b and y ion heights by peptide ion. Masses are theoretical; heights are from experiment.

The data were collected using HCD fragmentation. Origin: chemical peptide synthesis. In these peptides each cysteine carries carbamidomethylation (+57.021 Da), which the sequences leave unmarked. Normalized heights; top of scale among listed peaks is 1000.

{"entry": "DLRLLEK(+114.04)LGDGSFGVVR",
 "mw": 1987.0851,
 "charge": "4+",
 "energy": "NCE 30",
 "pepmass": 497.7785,
 "ions": [[175.1190, 90, "y1+"], [187.1315, 30, "y3++"], [215.6423, 20, "y4++"], [229.1183, 30, "b2+"], [274.1874, 280, "y2+"], [289.1765, 120, "y5++"], [373.2558, 140, "y3+"], [385.2194, 140, "b3+"], [430.2773, 1000, "y4+"], [491.7876, 20, "b7++"], [498.3035, 260, "b4+"], [572.3090, 20, "b15+++"], [577.3456, 250, "y5+"], [611.3875, 210, "b5+"], [624.8384, 30, "y11++"], [634.3539, 30, "b10++"], [662.8646, 30, "b11++"], [689.3597, 30, "y12++"], [706.3806, 90, "b12++"], [721.3992, 30, "y7+"], [740.4301, 220, "b6+"], [893.4476, 70, "y9+"], [982.5680, 40, "b7+"], [1095.6521, 20, "b8+"]]}

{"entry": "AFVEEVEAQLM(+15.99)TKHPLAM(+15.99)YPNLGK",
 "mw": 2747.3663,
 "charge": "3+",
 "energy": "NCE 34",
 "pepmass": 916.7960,
 "ions": [[147.1128, 70, "y1+"], [204.1343, 180, "y2+"], [219.1128, 1000, "b2+"], [317.2183, 160, "y3+"], [318.1812, 260, "b3+"], [431.2613, 50, "y4+"], [447.2238, 140, "b4+"], [528.3140, 600, "y5+"], [560.2970, 50, "y10++"], [576.2664, 150, "b5+"], [675.3348, 50, "b6+"], [691.3774, 140, "y6+"], [804.3774, 50, "b7+"], [838.4128, 70, "y7+"], [873.4575, 130, "y15++"], [920.4691, 40, "b16++"], [937.4868, 70, "y16++"], [973.0053, 40, "y17++"], [1022.5339, 40, "y9+"], [1029.5054, 30, "b18++"], [1037.5266, 90, "y18++"], [1119.5867, 370, "y10+"], [1151.5822, 50, "y20++"], [1216.1034, 30, "y21++"], [1256.6456, 100, "y11+"], [1265.6377, 20, "y22++"], [1384.7406, 30, "y12+"], [1485.7882, 20, "y13+"]]}

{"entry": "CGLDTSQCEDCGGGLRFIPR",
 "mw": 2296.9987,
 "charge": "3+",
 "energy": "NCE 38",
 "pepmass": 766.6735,
 "ions": [[175.1190, 280, "y1+"], [218.0594, 780, "b2+"], [272.1717, 410, "y2+"], [331.1435, 390, "b3+"], [385.2558, 90, "y3+"], [446.1704, 120, "b4+"], [486.7905, 120, "y9++"], [532.3242, 130, "y4+"], [566.8058, 1000, "y10++"], [624.3193, 210, "y11++"], [688.8406, 150, "y12++"], [768.8560, 250, "y13++"], [832.8853, 120, "y14++"], [876.4012, 370, "y15++"], [926.9250, 350, "y16++"], [984.4385, 290, "y17++"], [1040.9806, 30, "y18++"]]}

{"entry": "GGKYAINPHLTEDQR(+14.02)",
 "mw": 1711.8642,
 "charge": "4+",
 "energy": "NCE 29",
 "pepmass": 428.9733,
 "ions": [[115.0502, 30, "b2+"], [136.0744, 920, "immonium Y"], [189.1346, 180, "y1+"], [243.1452, 80, "b3+"], [317.1932, 1000, "y2+"], [388.2009, 150, "y6++"], [406.2085, 100, "b4+"], [432.2201, 270, "y3+"], [456.7303, 470, "y7++"], [469.7458, 70, "b9++"], [477.2456, 830, "b5+"], [505.2567, 310, "y8++"], [562.2782, 160, "y9++"], [576.8116, 80, "b11++"], [590.3297, 260, "b6+"], [662.3104, 350, "y5+"], [775.3945, 420, "y6+"], [912.4534, 80, "y7+"]]}

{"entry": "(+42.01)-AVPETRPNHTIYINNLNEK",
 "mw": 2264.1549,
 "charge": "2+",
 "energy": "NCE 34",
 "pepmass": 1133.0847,
 "ions": [[147.1128, 160, "y1+"], [213.1234, 140, "b2+"], [276.1554, 230, "y2+"], [310.1761, 30, "b3+"], [390.1983, 1000, "y3+"], [503.2824, 430, "y4+"], [522.7647, 70, "b9++"], [573.2885, 460, "b10++"], [617.3253, 340, "y5+"], [629.8306, 380, "b11++"], [696.3675, 460, "b6+"], [711.3622, 670, "b12++"], [731.3682, 630, "y6+"], [767.9042, 250, "b13++"], [824.9257, 250, "b14++"], [844.4523, 280, "y7+"], [863.4552, 30, "y14++"], [881.9472, 470, "b15++"], [907.4632, 220, "b8+"], [913.9790, 190, "y15++"], [938.4892, 170, "b16++"], [978.5003, 30, "y16++"], [995.5107, 120, "b17++"], [1007.5156, 390, "y8+"], [1027.0267, 320, "y17++"], [1044.5221, 270, "b9+"], [1060.0320, 140, "b18++"], [1076.5609, 70, "y18++"], [1120.5997, 100, "y9+"], [1145.5698, 160, "b10+"], [1221.6473, 70, "y10+"], [1258.6538, 470, "b11+"], [1358.7063, 50, "y11+"], [1421.7172, 260, "b12+"], [1534.8013, 290, "b13+"], [1569.8020, 50, "y13+"], [1648.8442, 130, "b14+"], [1762.8871, 80, "b15+"], [1875.9712, 30, "b16+"]]}

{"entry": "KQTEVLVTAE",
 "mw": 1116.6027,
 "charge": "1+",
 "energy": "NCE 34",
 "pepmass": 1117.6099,
 "ions": [[148.0604, 20, "y1+"], [219.0975, 30, "y2+"], [257.1608, 350, "b2+"], [320.1452, 60, "y3+"], [358.2085, 240, "b3+"], [419.2137, 20, "y4+"], [487.2511, 360, "b4+"], [586.3195, 800, "b5+"], [699.4036, 1000, "b6+"], [798.4720, 870, "b7+"], [899.5197, 250, "b8+"], [970.5568, 160, "b9+"]]}

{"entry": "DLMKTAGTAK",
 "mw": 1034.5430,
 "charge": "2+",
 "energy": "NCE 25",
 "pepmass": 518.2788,
 "ions": [[147.1128, 370, "y1+"], [218.1499, 150, "y2+"], [229.1183, 740, "b2+"], [319.1976, 40, "y3+"], [338.7030, 110, "y7++"], [360.1588, 140, "b3+"], [376.2191, 70, "y4+"], [404.2233, 1000, "y8++"], [409.7075, 20, "b8++"], [445.2260, 10, "b9++"], [447.2562, 200, "y5+"], [460.7653, 760, "y9++"], [488.2537, 50, "b4+"], [548.3038, 900, "y6+"], [589.3014, 80, "b5+"], [660.3385, 50, "b6+"], [676.3988, 860, "y7+"], [717.3600, 20, "b7+"], [807.4393, 780, "y8+"], [818.4077, 80, "b8+"], [889.4448, 150, "b9+"]]}

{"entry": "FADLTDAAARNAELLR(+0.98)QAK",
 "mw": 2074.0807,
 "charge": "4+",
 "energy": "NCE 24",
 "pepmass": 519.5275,
 "ions": [[218.1499, 40, "y2+"], [219.1128, 180, "b2+"], [334.1397, 70, "b3+"], [365.2345, 10, "y6++"], [447.2238, 10, "b4+"], [471.6038, 40, "y13+++"], [509.9461, 30, "y14+++"], [543.6287, 190, "y15+++"], [581.3234, 140, "y16+++"], [619.6656, 1000, "y17+++"], [635.8649, 10, "y11++"], [643.3447, 360, "y18+++"], [671.3835, 20, "y12++"], [706.9020, 30, "y13++"], [764.4155, 40, "y14++"], [814.9394, 70, "y15++"]]}

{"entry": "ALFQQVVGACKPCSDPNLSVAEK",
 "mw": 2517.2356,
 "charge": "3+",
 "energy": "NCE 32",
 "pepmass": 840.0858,
 "ions": [[147.1128, 190, "y1+"], [185.1284, 400, "b2+"], [332.1969, 180, "b3+"], [347.1925, 350, "y3+"], [429.2400, 20, "y8++"], [446.2609, 120, "y4+"], [460.2554, 150, "b4+"], [533.2930, 250, "y5+"], [588.3140, 170, "b5+"], [646.3770, 80, "y6+"], [658.8112, 150, "y12++"], [687.3824, 150, "b6+"], [722.8586, 160, "y13++"], [730.3629, 20, "b13++"], [760.4199, 30, "y7+"], [786.4509, 40, "b7+"], [802.8740, 120, "y14++"], [838.3925, 150, "y15++"], [857.4727, 960, "y8+"], [866.9033, 680, "y16++"], [916.4375, 840, "y17++"], [936.9402, 30, "b17++"], [965.9717, 360, "y18++"], [972.4996, 80, "y9+"], [1030.0010, 250, "y19++"], [1059.5317, 120, "y10+"], [1086.5325, 80, "b20++"], [1094.0303, 90, "y20++"], [1167.5645, 90, "y21++"], [1219.5624, 70, "y11+"], [1316.6151, 1000, "y12+"], [1444.7101, 70, "y13+"], [1604.7407, 30, "y14+"], [1732.7993, 40, "y16+"]]}

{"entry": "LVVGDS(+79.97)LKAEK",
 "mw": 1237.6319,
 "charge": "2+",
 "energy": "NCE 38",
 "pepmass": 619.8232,
 "ions": [[147.1128, 190, "y1+"], [213.1598, 1000, "b2+"], [276.1554, 80, "y2+"], [347.1925, 270, "y3+"], [464.2128, 60, "y8++"], [475.2875, 320, "y4+"], [588.3715, 200, "y5+"], [927.4183, 140, "y8+"], [1026.4867, 100, "y9+"]]}

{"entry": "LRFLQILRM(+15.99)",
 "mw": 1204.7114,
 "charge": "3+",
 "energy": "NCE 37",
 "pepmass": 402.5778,
 "ions": [[166.0532, 62, "y1+"], [209.1341, 25, "b3++"], [218.1228, 12, "y3++"], [270.1924, 1000, "b2+"], [322.1544, 238, "y2+"], [417.2609, 725, "b3+"], [435.2384, 650, "y3+"], [530.3449, 587, "b4+"], [548.3225, 325, "y4+"], [658.4035, 425, "b5+"], [676.3810, 38, "y5+"], [771.4875, 25, "b6+"]]}

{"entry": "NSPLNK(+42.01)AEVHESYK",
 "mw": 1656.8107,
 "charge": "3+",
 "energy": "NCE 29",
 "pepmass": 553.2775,
 "ions": [[147.1128, 90, "y1+"], [202.0822, 300, "b2+"], [299.1350, 20, "b3+"], [310.1761, 40, "y2+"], [332.1585, 40, "y5++"], [381.6927, 50, "y6++"], [397.2082, 90, "y3+"], [481.7325, 50, "y8++"], [526.2507, 100, "y4+"], [566.7909, 90, "b10++"], [623.8068, 300, "y10++"], [663.3097, 150, "y5+"], [680.3488, 280, "y11++"], [696.3675, 10, "b6+"], [728.8752, 1000, "y12++"], [762.3781, 120, "y6+"], [772.3912, 70, "y13++"], [891.4207, 100, "y7+"], [962.4578, 170, "y8+"], [1132.5634, 40, "y9+"], [1246.6062, 60, "y10+"]]}

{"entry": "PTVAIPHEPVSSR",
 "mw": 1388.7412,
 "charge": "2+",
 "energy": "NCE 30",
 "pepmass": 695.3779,
 "ions": [[175.1190, 20, "y1+"], [199.1077, 80, "b2+"], [298.1761, 110, "b3+"], [369.2133, 500, "b4+"], [406.2065, 40, "y7++"], [454.7329, 100, "y8++"], [482.2973, 120, "b5+"], [545.3042, 110, "y5+"], [674.3468, 20, "y6+"], [811.4057, 20, "y7+"], [845.4516, 10, "b8+"], [908.4584, 1000, "y8+"], [1021.5425, 80, "y9+"], [1092.5796, 80, "y10+"]]}

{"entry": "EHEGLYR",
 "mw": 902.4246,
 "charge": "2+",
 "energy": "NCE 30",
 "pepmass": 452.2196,
 "ions": [[175.1190, 196, "y1+"], [267.1088, 357, "b2+"], [338.1823, 268, "y2+"], [387.6983, 500, "y6++"], [396.1514, 89, "b3+"], [451.2664, 71, "y3+"], [508.2878, 696, "y4+"], [637.3304, 1000, "y5+"], [729.3203, 36, "b6+"]]}